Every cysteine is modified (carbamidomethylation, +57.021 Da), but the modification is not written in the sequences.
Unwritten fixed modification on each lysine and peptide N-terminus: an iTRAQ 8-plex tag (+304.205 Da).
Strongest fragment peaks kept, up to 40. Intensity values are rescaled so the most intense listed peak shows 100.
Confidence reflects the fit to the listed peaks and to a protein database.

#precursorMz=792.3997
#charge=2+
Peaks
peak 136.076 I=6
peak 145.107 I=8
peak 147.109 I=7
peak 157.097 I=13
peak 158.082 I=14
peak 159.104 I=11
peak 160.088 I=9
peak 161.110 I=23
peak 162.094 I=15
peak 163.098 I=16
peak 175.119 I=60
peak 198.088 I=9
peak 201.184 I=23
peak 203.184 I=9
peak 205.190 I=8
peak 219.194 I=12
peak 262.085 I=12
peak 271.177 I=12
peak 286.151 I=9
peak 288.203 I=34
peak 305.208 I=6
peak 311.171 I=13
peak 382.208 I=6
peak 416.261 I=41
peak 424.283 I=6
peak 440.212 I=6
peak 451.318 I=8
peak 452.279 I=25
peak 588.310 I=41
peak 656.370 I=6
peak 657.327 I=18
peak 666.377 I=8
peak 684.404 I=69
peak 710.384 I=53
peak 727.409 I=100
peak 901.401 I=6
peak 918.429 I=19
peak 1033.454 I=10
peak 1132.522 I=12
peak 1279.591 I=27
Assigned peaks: 175.119 y1, 286.151 y2-NH3, 416.261 y3, 424.283 a1, 452.279 b1, 588.310 y5, 666.377 b3, 901.401 y8-NH3, 918.429 y8, 1033.454 y9, 1132.522 y10
Likeliest peptide: FVDQSDGDIQR, 0.99
Modified residues: only the fixed ones | Monoisotopic mass: 1582.7894 Da | Error: -2.9 ppm | Explained intensity: 30% | Taxon: Phaeodactylum tricornutum | Measured neutral mass: 1582.785 Da | Residues whose order the peaks leave open: Q4-D6, G7-D8, I9-Q10

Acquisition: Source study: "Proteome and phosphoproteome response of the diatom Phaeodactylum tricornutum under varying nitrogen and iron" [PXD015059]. This one is from Phaeodactylum tricornutum. Proteins were digested with trypsin. Instrument of acquisition: LTQ Orbitrap Velos.